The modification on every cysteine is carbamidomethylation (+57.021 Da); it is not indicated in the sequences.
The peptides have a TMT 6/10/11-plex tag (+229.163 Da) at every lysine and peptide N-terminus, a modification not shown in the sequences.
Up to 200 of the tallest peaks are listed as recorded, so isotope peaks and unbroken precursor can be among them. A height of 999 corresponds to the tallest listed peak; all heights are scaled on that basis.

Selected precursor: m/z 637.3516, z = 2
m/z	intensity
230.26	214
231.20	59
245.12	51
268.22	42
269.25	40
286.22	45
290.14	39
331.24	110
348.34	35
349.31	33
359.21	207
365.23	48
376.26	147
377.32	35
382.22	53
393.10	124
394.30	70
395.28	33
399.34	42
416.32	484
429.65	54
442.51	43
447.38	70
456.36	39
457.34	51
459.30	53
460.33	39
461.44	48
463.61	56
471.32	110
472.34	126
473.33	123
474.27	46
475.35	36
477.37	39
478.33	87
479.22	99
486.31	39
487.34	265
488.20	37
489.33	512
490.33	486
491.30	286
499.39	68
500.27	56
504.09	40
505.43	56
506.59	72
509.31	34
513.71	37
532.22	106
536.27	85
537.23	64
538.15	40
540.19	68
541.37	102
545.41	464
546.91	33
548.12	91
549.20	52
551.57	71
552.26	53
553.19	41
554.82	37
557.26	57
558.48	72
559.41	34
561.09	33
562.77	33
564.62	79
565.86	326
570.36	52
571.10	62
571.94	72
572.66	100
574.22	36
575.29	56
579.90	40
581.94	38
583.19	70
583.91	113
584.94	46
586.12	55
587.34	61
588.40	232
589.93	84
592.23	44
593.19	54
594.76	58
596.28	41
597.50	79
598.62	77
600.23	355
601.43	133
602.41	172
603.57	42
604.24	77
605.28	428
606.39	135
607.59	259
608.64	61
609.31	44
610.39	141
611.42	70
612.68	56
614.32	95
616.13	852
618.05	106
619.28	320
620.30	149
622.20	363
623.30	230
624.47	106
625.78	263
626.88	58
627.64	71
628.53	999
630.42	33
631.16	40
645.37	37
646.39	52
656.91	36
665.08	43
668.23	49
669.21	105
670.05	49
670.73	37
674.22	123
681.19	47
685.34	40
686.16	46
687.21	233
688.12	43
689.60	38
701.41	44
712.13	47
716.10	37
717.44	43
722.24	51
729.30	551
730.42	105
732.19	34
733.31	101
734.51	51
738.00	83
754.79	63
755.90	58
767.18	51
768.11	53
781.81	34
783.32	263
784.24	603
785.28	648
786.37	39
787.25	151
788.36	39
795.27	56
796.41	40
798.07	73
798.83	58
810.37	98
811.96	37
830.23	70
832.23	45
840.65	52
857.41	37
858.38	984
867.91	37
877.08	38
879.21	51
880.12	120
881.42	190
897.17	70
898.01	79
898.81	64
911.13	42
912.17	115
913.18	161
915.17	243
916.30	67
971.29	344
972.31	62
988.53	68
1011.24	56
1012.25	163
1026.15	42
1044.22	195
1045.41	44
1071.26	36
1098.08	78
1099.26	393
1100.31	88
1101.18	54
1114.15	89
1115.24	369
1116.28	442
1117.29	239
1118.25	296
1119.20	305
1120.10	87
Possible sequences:
- EQIEELQR - confident, 98%
Molecular formula: C51[13C]4H93N14[15N]O19
Calculated mass: 1272.6877 Da
Intensity explained: 22%
Protein match: Centrosome-associated protein CEP250 (CEP250, Q9BV73)
Protein's organism: Homo sapiens
Neutral mass: 1272.689 Da
Order not fixed by the main ion series: Q7-R8
Peak identities:
  331.24 a(1)
  359.21 b(1)
  416.32 y(3)
  487.34 b(2)
  488.20 b(2) 13C
  545.41 y(4)
  600.23 b(3)
  601.43 b(3) 13C
  628.53 precursor-H2O++
  674.22 y(5)
  729.30 b(4)
  730.42 b(4) 13C
  787.25 y(6)
  788.36 y(6) 13C
  858.38 b(5)
  971.29 b(6)
  972.31 b(6) 13C

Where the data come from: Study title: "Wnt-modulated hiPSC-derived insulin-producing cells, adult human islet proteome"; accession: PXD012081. Taxonomy: Homo sapiens. Recorded for this sample: run type: fraction series; material: hiPSC-derived pancreatic endocrine cells and adult pancreatic islets (mixed in TMT pool); extract: basic pH reversed-phase peptide fraction. Protein digestion was performed with trypsin. Fragment spectra were generated by CID and measured on Orbitrap Fusion. The fragment scans are low resolution (about ±0.5 m/z).